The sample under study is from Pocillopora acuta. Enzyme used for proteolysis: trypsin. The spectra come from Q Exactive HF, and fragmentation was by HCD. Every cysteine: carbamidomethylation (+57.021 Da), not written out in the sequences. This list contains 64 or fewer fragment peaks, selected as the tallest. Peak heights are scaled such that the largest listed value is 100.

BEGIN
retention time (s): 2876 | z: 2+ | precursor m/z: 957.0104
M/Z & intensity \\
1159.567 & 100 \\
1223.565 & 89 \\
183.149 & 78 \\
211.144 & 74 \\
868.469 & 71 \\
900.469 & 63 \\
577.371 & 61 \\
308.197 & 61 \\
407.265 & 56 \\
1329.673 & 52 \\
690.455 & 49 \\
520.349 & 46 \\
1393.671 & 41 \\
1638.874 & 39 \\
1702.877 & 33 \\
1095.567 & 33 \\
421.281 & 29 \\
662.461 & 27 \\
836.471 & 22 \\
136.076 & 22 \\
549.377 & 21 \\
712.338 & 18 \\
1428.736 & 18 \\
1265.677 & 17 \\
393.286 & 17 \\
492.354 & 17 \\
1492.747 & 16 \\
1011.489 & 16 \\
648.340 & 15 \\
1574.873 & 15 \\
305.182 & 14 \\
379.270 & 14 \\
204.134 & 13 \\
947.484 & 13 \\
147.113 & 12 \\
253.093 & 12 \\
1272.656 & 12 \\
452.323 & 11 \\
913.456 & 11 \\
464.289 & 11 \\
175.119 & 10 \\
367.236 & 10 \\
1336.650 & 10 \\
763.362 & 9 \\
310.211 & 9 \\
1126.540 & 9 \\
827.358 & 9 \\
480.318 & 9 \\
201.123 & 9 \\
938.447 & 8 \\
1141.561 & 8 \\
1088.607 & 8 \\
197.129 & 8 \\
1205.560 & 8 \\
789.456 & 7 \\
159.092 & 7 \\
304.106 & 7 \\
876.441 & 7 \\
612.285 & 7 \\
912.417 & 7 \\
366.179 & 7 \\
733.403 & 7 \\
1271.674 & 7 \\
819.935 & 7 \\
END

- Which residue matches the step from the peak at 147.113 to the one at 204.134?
  The step is 57.021; glycine (G) has residue mass 57.021 and matches it.

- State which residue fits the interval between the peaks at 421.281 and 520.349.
  Observed 99.068, residue mass 99.068, matched to valine (V).

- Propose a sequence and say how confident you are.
  LPPLVGLPDALDM[Oxidation]M[Oxidation]LTGK (firm)

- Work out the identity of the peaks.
  y1 = 147.113 | y2 = 204.134 | y3 = 305.182 | y6 = 712.338 | y7 = 827.358 | y9 = 1011.489 | y11 = 1223.565 | y11 2+ = 612.285 | y12 = 1336.650 | y13 = 1393.671 | y14 = 1492.747 | y16 = 1702.877 | y17 2+ = 900.469 | b2 = 211.144 | b3 = 308.197 | b4 = 421.281 | b5 = 520.349 | b6 = 577.371 | b7 = 690.455 | y6-CH4SO = 648.340 | y7-CH4SO = 763.362 | y9-CH4SO = 947.484 | y11-CH4SO = 1159.567 | y11-H2O = 1205.560 | y12-CH4SO = 1272.656 | y13-CH4SO = 1329.673 | y14-CH4SO = 1428.736 | y16-CH4SO = 1638.874 | y17-CH4SO 2+ = 868.469 | a2 = 183.149 | a4 = 393.286 | a5 = 492.354 | a6 = 549.377 | a7 = 662.461 | internal PLV = 310.211 | internal PLVG = 367.236 | internal PPLV = 407.265 | internal PPLVG = 464.289 | internal PLVGL = 480.318

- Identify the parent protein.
  Trifunctional enzyme subunit alpha, mitochondrial (pdam_00012738, A0A3M6TTN7, Pocillopora damicornis), residues 190 to 207 (shared; other genes: 1).

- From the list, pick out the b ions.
  b2, b3, b4, b5, b6 and b7.